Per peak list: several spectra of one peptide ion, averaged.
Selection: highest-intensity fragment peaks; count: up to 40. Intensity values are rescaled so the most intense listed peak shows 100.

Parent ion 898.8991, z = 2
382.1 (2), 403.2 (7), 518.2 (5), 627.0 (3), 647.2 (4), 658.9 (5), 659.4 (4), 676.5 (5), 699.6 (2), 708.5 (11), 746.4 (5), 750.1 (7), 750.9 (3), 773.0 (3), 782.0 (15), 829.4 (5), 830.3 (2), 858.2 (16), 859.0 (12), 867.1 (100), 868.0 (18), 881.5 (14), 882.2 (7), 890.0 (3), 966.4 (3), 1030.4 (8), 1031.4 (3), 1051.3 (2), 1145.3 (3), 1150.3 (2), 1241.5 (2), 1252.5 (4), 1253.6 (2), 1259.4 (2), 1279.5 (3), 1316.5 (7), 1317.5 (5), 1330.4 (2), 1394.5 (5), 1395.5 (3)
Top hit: SFFVGNDHM[Oxidation]VEDVER, 0.99
Mods: oxidation on M9
Molecular formula: C77H113N21O27S
Matched intensity: 32%
Taxon: Escherichia coli
Stretches of unproven order: S1-F2, H8-M9, V13-R15
Fragment ions:
- y3, 403.2
- y4, 518.2
- y5, 647.2
- y6, 746.4
- y8, 1030.4
- y9, 1145.3
- y10, 1259.4
- y11, 1316.5
- y11²⁺, 658.9
- y12²⁺, 708.5
- y13²⁺, 782.0
- b3, 382.1
- b9, 1051.3
- b11, 1279.5
- b12, 1394.5
- y10-H2O, 1241.5
- precursor-H2O²⁺, 890.0
- y8+i, 1031.4
- y11+i, 1317.5
- b12+i, 1395.5

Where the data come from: The material is from Escherichia coli. Note that fragmentation was by CID. Fragments were measured at unit resolution, so match them within 0.5 m/z.